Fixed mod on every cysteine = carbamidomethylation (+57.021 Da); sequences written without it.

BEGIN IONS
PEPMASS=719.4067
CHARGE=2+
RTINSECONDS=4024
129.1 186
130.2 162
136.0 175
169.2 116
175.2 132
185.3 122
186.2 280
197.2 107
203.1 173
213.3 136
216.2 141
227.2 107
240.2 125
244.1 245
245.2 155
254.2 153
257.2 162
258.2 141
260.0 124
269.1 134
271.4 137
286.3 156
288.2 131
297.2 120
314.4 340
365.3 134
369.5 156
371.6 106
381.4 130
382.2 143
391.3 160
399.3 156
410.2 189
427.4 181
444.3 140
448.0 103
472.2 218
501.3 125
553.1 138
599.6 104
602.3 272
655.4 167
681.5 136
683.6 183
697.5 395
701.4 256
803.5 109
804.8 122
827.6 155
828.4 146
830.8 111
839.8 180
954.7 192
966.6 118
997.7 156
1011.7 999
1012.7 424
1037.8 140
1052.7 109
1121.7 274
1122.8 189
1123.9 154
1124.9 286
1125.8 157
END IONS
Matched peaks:
  444.3 y4
  501.3 y5
  697.5 y7
  839.8 y9
  954.7 y10
  1011.7 y11
  1124.9 y12
  129.1 b2
  186.2 b3
  314.4 b4
  427.4 b5
  599.6 b7
  297.2 b4-NH3
  410.2 b5-NH3
  286.3 a4
  399.3 a5
  1012.7 y11 13C
  1125.8 y12 13C
Proposed sequence: GAGQIGDAAPVGIALK
Conf.: 99%
Formula: C63H108N18O20
Precursor error: +0.1 ppm
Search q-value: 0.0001
Source protein: Amino acid ABC transporter, periplasmic amino acid-binding protein (DR_0564, Q9RWV1)
Position in protein: 208-223
Organism: Deinococcus radiodurans
Neutral mass: 1436.799 Da

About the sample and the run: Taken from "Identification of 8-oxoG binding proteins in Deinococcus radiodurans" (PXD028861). Organism: Deinococcus radiodurans R1 = ATCC 13939 = DSM 20539. enzyme=trypsin. Fragmented using HCD. Fragments were measured at unit resolution, so match them within 0.5 m/z.